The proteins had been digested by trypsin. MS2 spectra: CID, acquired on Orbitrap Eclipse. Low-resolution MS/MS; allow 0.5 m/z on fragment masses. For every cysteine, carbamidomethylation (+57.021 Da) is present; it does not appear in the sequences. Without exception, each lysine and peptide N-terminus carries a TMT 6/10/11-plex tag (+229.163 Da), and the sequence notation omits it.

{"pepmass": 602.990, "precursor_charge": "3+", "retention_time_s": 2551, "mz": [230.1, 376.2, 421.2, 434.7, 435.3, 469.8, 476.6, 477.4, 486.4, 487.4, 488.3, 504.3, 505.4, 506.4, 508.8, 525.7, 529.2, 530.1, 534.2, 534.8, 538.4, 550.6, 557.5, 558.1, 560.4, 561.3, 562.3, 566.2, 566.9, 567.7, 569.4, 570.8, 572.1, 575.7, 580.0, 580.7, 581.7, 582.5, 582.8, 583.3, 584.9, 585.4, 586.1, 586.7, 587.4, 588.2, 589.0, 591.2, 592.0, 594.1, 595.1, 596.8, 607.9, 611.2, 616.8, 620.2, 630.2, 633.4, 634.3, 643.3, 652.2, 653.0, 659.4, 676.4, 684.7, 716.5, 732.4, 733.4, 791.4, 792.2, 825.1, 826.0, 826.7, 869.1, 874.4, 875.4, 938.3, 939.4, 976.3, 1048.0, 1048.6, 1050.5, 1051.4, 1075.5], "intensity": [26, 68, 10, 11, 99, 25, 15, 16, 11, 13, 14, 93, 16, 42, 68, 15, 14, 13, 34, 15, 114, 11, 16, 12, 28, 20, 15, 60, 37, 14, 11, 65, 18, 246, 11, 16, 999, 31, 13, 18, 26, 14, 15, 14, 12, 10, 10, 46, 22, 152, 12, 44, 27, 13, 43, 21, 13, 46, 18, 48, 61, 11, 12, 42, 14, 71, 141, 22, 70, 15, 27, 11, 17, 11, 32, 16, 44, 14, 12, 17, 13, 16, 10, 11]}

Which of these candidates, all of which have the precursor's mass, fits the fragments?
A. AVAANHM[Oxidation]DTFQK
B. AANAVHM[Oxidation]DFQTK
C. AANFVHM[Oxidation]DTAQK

C: AANFVHM[Oxidation]DTAQK.

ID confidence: 0.99
Ion assignments:
376.2,y1+
435.3,b6++
469.8,y6++
504.3,y2+
505.4,y2+ iso1
508.8,b7++
538.4,y7++
566.2,b8++
575.7,y3+
607.9,b9-H2O++
616.8,b9++
633.4,b4+
634.3,b4+ iso1
643.3,b10-H2O++
676.4,y4+
716.5,b11++
732.4,b5+
733.4,b5+ iso1
791.4,y5+
792.2,y5+ iso1
938.3,y6+
939.4,y6+ iso1